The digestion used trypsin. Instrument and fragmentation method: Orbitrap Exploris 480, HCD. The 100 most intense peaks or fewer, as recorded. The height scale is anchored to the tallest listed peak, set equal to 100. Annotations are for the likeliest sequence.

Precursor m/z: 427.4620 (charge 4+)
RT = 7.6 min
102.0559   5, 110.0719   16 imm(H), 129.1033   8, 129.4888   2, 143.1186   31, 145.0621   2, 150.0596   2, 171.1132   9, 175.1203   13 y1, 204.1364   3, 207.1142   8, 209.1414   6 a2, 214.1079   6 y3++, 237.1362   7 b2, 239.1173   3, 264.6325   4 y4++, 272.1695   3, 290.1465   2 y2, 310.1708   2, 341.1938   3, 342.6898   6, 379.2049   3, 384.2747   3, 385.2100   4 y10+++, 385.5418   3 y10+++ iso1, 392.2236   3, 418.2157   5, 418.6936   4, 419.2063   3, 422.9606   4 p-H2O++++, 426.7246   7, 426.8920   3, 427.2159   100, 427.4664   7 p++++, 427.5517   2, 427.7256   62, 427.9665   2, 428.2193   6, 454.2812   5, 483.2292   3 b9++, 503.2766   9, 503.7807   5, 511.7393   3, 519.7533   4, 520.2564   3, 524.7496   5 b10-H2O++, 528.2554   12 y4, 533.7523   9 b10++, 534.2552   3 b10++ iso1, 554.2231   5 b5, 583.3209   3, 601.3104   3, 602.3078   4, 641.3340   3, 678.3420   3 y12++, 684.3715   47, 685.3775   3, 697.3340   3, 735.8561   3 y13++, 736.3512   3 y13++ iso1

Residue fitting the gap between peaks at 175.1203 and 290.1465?
They sit 115.0262 apart, and that matches aspartate (D) (residue mass 115.0269).

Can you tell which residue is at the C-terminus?
R (arginine).

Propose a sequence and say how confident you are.
HVDSDGRPTTITHDR (99%)

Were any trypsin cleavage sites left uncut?
None.